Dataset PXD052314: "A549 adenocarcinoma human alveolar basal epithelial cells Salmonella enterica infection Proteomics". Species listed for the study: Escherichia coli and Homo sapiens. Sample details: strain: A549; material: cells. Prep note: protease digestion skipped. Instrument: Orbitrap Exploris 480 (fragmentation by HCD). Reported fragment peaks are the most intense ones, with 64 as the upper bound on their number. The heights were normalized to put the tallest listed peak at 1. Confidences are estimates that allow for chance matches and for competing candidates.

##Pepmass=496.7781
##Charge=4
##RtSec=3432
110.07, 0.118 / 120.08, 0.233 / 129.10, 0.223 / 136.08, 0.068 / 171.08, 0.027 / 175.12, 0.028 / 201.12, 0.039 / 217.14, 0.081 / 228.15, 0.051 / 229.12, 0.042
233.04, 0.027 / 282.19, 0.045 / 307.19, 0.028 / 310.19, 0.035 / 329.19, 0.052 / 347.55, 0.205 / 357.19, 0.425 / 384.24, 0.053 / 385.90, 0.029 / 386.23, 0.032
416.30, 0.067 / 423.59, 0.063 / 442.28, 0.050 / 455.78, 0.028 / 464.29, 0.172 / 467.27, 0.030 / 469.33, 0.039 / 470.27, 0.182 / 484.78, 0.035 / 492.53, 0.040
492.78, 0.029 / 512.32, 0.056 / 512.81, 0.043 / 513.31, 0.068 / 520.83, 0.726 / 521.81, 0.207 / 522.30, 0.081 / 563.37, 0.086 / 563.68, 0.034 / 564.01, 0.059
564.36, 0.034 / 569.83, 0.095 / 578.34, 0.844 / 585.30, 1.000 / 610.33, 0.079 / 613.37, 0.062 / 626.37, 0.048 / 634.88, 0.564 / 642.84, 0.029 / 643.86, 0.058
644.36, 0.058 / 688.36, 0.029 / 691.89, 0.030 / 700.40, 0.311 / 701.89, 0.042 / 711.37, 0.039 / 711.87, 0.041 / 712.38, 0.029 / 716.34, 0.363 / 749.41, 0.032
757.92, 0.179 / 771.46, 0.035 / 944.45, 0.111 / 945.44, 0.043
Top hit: RAEIDMLDIRAHFKRL
Conf.: high, 99%
Theoretical neutral mass: 1983.0836 Da | Mass error: -0.2 ppm | Bond coverage: 12 of 15 | Source protein: Annexin A4 (ANXA4, P09525) | Protein positions: 275-290 | Organism: Homo sapiens | Neutral mass: 1983.083 Da | Stretches of unproven order: R1-A2, K14-L16
Assignments:
585.30 → b5
578.34 → y9(2+)
520.83 → y8(2+)
634.88 → y10(2+)
357.19 → b3
716.34 → b6
700.40 → y11(2+)
120.08 → imm(F)
347.55 → y8(3+)
470.27 → b4
757.92 → y12(2+)
464.29 → y7(2+)
110.07 → imm(H)
944.45 → b8
569.83 → y9-17(2+)
563.37 → y4
416.30 → y3
423.59 → y10(3+)
512.32 → y8-17(2+)
329.19 → a3
228.15 → b2
626.37 → y10-17(2+)
282.19 → y4(2+)
229.12 → internal ID
711.87 → b12(2+) iso1
711.37 → b12(2+)
201.12 → internal ID-28
771.46 → y6
386.23 → y6(2+)
749.41 → y12-17(2+)
691.89 → y11-17(2+)
467.27 → y11(3+)
642.84 → b11(2+)
385.90 → y9(3+)
455.78 → y7-17(2+)